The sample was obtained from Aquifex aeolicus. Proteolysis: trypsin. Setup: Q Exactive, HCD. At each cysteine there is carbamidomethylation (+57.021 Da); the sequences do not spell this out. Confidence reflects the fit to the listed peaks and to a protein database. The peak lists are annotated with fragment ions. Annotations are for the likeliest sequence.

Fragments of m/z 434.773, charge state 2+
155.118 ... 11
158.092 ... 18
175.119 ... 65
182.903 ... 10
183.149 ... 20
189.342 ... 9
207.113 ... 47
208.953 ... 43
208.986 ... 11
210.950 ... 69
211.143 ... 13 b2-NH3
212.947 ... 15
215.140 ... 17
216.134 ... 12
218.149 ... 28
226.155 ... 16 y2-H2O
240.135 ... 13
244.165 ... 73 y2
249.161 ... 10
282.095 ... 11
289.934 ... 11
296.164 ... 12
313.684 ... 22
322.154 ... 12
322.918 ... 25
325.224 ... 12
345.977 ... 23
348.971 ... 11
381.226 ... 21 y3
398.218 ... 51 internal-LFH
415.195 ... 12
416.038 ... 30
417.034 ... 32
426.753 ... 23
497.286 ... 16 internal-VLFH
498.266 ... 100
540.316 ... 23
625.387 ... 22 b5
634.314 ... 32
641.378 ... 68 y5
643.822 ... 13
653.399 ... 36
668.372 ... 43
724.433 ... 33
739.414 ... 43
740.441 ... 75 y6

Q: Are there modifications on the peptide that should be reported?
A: The answer is no.

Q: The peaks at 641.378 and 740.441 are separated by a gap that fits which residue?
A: The observed gap, 99.063, agrees with the residue mass of valine (V), 99.068.

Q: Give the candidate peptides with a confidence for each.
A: KVLFHPK
Confidence: 90%
Also possible: none

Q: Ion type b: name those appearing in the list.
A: b5.